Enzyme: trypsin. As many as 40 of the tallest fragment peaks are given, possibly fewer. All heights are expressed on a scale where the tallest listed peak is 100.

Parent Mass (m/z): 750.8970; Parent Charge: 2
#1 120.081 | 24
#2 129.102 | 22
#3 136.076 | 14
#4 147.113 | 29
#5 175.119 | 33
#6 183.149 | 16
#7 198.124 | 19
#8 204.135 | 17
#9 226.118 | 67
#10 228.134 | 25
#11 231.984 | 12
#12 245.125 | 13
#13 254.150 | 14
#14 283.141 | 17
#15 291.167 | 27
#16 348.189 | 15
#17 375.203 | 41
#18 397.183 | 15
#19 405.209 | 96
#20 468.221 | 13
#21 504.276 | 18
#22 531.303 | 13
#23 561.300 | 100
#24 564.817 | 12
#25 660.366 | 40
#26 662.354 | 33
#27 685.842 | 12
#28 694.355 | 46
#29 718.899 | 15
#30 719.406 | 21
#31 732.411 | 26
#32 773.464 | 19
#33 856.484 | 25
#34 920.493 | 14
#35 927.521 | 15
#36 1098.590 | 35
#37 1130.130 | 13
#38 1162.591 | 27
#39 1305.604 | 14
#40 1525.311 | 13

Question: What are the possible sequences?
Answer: IPQGNAM(ox)LVGVGGSGK
Estimated confidence: 99%

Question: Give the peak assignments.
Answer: 147.113 (y1) | 204.135 (y2) | 291.167 (y3) | 348.189 (y4) | 405.209 (y5) | 504.276 (y6) | 561.300 (y7) | 660.366 (y8) | 773.464 (y9) | 920.493 (y10) | 1162.591 (y13) | 694.355 (y15^2) | 129.102 (y1-18) | 1098.590 (y13-64) | 662.354 (y15-64^2) | 685.842 (y15-17^2) | 183.149 (a2) | 718.899 (precursor-64^2) | 198.124 (int PQ-28) | 226.118 (int PQ) | 283.141 (int PQG) | 397.183 (int PQGN) | 468.221 (int PQGNA) | 719.406 (precursor-64^2 isotope)

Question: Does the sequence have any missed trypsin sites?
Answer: Missed sites: 0.

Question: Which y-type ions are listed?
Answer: y1, y2, y3, y4, y5, y6, y7, y8, y9, y10, y13 and y15.

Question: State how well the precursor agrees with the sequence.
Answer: Error in ppm: +1.9 (calculated m/z 750.8956).